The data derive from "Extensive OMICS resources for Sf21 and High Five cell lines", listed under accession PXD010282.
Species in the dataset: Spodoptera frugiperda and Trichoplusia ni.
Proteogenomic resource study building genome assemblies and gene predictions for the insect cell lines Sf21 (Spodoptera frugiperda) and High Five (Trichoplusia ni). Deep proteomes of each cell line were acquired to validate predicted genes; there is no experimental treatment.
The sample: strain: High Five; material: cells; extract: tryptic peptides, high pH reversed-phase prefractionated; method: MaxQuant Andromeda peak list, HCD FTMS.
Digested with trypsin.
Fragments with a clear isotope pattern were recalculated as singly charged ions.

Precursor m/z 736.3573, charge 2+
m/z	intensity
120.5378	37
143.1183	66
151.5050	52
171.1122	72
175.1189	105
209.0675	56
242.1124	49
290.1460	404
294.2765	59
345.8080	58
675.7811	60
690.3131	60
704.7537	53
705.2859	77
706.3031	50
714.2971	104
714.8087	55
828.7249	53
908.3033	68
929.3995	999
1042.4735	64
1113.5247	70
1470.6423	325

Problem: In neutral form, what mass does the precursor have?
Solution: M = (m/z − 1.00728) × 2 = 1470.700 Da.

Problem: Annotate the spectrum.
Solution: 175.1189 [y1 +R], 290.1460 [y2 +D], 929.3995 [y7], 1042.4735 [y8 +I], 1113.5247 [y9 +A], 171.1122 [b2 +AV], 143.1183 [a2]

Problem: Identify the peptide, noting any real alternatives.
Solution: {"AVSTAIPTYYN[Deamidated]DR": "99%"}

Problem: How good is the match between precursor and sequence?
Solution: Calculated m/z: 736.3568; error: +0.7 ppm.